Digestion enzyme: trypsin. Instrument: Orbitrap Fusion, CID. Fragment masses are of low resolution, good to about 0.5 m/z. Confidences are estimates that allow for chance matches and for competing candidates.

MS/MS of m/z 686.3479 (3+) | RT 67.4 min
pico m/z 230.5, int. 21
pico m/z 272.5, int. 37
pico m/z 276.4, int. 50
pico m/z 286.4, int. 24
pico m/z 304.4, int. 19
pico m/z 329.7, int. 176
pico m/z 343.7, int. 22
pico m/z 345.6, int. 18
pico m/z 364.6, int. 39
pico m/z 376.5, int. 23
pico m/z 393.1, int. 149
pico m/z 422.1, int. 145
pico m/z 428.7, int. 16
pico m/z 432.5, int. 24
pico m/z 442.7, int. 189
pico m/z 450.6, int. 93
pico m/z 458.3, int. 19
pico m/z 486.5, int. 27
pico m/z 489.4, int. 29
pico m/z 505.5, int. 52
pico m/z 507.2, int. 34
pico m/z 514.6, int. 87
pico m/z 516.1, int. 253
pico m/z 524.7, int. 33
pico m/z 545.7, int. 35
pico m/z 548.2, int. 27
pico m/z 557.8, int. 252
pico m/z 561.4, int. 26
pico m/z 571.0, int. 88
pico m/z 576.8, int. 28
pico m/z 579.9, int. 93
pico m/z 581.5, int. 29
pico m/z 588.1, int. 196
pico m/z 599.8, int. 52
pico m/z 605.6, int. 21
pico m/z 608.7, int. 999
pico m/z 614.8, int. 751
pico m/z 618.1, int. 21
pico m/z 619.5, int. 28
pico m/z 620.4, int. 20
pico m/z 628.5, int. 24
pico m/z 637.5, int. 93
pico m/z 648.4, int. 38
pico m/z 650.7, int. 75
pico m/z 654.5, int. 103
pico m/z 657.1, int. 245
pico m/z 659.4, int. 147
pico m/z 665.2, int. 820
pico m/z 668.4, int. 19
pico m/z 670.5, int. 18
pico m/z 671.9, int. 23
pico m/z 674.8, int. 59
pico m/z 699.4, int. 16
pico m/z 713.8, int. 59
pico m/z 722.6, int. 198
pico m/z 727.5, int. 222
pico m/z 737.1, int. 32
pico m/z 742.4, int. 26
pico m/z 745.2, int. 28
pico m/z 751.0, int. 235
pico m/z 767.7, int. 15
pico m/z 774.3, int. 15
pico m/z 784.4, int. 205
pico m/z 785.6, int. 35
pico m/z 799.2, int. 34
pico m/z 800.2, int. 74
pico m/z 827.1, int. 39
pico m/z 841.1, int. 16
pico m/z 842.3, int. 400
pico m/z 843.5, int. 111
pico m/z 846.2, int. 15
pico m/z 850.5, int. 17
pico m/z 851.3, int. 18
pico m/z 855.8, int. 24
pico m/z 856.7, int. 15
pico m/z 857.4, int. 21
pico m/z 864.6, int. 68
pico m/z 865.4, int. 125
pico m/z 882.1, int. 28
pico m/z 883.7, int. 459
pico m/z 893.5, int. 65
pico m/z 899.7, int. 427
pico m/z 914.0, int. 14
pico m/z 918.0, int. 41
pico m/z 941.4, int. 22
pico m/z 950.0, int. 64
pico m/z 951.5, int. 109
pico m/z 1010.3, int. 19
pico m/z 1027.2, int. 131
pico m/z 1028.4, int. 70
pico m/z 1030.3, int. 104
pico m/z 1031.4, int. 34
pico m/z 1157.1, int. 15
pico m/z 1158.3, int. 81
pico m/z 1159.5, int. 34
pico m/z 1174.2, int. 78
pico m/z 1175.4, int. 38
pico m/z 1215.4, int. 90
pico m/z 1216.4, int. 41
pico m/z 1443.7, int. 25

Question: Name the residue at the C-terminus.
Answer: Arginine, symbol R.

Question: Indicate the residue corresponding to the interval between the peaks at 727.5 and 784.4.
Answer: The separation is 56.9, consistent with glycine (G) at residue mass 57.0.

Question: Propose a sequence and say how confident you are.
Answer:
#1 [+229.1629]-AGGAQLGVM[+15.9949]QGPMGPMGPR: confident

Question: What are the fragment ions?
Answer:
272.5 → y_2
842.3 → y_8
422.1 → y_8^2
899.7 → y_9
450.6 → y_9^2
514.6 → y_10^2
588.1 → y_11^2
637.5 → y_12^2
486.5 → b_4
727.5 → b_6
784.4 → b_7
393.1 → b_7^2
883.7 → b_8
442.7 → b_8^2
516.1 → b_9^2
579.9 → b_10^2
608.7 → b_11^2
657.1 → b_12^2
751.0 → b_14^2
865.4 → b_16^2
571.0 → b_10-18^2
614.8 → y_6 or b_5
722.6 → y_14^2 or b_13^2
785.6 → b_7 iso1
843.5 → y_8 iso1

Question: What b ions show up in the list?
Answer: b4, b6, b7, b8, b9, b10, b11, b12, b14 and b16.